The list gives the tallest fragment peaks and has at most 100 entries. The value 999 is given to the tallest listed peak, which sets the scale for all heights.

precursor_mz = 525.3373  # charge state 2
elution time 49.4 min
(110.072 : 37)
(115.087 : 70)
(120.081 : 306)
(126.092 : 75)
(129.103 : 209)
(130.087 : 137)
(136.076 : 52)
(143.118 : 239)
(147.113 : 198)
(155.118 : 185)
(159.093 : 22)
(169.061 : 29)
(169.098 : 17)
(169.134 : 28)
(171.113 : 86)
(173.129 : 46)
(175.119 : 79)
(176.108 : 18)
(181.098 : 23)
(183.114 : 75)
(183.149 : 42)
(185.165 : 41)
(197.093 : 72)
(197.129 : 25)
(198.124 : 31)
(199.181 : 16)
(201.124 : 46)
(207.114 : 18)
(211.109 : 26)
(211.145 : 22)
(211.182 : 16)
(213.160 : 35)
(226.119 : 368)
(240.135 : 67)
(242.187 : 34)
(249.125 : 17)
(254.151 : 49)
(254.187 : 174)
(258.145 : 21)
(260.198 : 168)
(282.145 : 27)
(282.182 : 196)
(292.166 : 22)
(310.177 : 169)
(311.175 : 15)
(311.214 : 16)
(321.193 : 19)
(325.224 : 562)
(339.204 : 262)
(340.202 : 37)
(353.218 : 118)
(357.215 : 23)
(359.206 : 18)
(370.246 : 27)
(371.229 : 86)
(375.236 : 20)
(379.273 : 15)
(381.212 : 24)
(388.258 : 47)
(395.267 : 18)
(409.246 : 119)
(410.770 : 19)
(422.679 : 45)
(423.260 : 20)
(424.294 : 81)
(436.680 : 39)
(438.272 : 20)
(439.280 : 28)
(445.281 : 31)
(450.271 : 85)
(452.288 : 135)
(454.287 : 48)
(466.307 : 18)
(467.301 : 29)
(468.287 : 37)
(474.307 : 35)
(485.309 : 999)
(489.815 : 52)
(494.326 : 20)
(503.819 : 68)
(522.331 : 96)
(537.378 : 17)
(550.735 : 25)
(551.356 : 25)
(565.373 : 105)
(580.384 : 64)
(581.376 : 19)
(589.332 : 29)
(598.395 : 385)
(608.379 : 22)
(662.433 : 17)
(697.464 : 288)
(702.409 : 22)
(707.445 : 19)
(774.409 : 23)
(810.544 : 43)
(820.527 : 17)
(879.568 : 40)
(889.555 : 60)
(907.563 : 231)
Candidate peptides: {"AVS[-18.0106]LVLPQLK": "90%"}
Mods: dehydration on S3
Elemental formula: C50H88N12O12
Calculated monoisotopic mass: 1048.6645 Da
Precursor error: -4.2 ppm
Share of listed intensity explained: 55%
Bonds covered: 8 of 9
Precursor neutral mass: 1048.660 Da
Residues whose order the peaks leave open: A1-V2
Peak annotations:
mz,ion
147.11,y1
260.20,y2
388.26,y3
485.31,y4
598.40,y5
697.46,y6
810.54,y7
879.57,y8
171.11,b2
240.14,b3
353.22,b4
452.29,b5
565.37,b6
129.10,y1-H2O
130.09,y1-NH3
242.19,y2-H2O
370.25,y3-H2O
371.23,y3-NH3
467.30,y4-H2O
468.29,y4-NH3
143.12,a2
325.22,a4
424.29,a5
537.38,a6
282.18,int. VS[-18.0106]L
339.20,int. LPQ
395.27,int. S[-18.0106]LVL
438.27,int. VLPQ

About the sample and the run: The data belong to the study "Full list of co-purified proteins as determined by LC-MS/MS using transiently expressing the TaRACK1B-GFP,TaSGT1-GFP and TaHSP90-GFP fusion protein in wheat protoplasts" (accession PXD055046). The sample was obtained from Triticum aestivum. Sample conditions: material: protoplasts; genotype: transient expression of TaSGT1-GFP; treatment: bait TaSGT1-GFP; time: 16 h after transfection; extract: immunoprecipitation eluate. The peptides result from digestion with trypsin. Spectra were acquired by HCD fragmentation.